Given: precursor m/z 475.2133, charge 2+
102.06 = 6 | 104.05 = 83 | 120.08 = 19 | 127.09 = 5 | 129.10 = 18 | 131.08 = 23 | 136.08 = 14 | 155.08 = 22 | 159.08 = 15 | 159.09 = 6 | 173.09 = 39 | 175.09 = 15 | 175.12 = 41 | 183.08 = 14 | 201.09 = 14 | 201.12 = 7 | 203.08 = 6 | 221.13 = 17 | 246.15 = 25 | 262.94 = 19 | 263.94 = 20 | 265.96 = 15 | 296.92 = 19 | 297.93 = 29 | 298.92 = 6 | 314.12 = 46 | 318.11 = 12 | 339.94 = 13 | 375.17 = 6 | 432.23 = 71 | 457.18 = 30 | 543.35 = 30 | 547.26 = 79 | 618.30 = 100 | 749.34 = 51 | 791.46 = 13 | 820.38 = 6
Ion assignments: 175.12 (y1 +R) | 246.15 (y2 +A) | 432.23 (y3 +W) | 547.26 (y4 +D) | 618.30 (y5 +A) | 749.34 (y6 +M) | 375.17 (y6^2+) | 820.38 (y7 +A) | 201.09 (b2 +EA) | 183.08 (b2-H2O) | 314.12 (b3-H2O) | 102.06 (a1) | 173.09 (a2) | 175.09 (int. AM-CO) | 203.08 (int. AM) | 318.11 (int. MAD) | 104.05 (M immonium) | 159.09 (W immonium)
Proposed peptide: EAMADWAR
Reliability: 99%
PTMs: none
Molecular formula: C40H60N12O13S
Theoretical neutral mass: 948.4124 Da
Mass error: -0.3 ppm
Intensity explained: 65%
Backbone bonds with an ion: 7 of 7
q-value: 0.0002
From protein: Acetyl-coA carboxylase (BN1205_071180, V4YZX5)
Position in protein: 2990-2997
Taxon: Toxoplasma gondii
Neutral mass: 948.412 Da
Order not fixed by the main ion series: none

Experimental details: The specimen is from Toxoplasma gondii RH. Digested with trypsin. Run on Q Exactive.